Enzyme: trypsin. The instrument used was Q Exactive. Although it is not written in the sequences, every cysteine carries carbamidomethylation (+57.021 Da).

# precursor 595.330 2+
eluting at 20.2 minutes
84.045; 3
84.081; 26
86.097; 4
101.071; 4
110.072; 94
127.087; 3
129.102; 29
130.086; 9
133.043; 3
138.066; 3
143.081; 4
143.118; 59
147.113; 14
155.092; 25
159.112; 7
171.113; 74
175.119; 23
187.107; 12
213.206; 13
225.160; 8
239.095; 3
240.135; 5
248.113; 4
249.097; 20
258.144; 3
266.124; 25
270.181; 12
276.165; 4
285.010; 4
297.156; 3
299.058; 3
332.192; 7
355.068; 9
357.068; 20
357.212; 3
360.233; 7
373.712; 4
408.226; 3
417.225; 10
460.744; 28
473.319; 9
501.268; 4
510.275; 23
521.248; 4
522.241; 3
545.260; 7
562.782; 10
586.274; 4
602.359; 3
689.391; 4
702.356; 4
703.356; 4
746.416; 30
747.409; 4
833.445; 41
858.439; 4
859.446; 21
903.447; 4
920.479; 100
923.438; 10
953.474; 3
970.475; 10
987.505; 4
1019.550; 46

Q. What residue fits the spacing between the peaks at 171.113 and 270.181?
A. Gap of 99.068 observed, consistent with residue mass 99.068 for valine (V).

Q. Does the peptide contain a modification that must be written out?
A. Modifications to report: none.

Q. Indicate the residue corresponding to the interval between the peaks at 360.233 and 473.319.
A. Peak-to-peak difference 113.086; matches leucine or isoleucine (L/I), residue mass 113.084.

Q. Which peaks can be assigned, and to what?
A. 175.119 (y1), 360.233 (y3), 473.319 (y4), 602.359 (y5), 689.391 (y6), 746.416 (y7), 373.712 (y7 2+), 833.445 (y8), 417.225 (y8 2+), 920.479 (y9), 460.744 (y9 2+), 1019.550 (y10), 510.275 (y10 2+), 171.113 (b2), 270.181 (b3), 357.212 (b4), 501.268 (b6), 408.226 (y8-H2O 2+), 903.447 (y9-NH3), 143.118 (a2), 159.112 (VS-CO internal), 187.107 (VS internal), 84.045 (imm E-H2O), 84.081 (imm K-NH3), 86.097 (imm L/I)

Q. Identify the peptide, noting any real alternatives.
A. AVVSSGSELGKR 99%

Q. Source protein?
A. Adenylate kinase (DPMN_022635, A0A9D4NPM8), residues 48 to 59; it is shared, with other genes numbering 1.